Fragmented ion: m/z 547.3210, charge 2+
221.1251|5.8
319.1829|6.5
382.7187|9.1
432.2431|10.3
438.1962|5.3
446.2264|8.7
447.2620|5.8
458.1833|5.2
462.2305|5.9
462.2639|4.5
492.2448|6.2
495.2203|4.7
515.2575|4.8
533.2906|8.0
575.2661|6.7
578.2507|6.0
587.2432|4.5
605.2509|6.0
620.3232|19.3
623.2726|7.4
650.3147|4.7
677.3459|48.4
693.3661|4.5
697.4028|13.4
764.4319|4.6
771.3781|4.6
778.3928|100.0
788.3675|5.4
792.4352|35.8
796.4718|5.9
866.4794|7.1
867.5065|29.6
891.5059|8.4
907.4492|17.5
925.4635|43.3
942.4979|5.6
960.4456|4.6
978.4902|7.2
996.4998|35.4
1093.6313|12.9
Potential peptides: {"KVSPHSGVVAL": 0.65}
Peaks accounted for: {"y(9)": 866.4794, "b(7)": 693.3661, "b(8)": 792.4352, "b(9)": 891.5059, "prec": 1093.6313}

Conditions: The biological source of the sample is Homo sapiens. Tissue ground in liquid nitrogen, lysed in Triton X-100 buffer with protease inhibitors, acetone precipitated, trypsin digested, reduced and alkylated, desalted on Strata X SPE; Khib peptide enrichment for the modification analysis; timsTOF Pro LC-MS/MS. Proteins were cut into peptides with trypsin. Spectra from timsTOF Pro. Where isotope peaks gave a fragment's charge, it was converted to its singly charged m/z.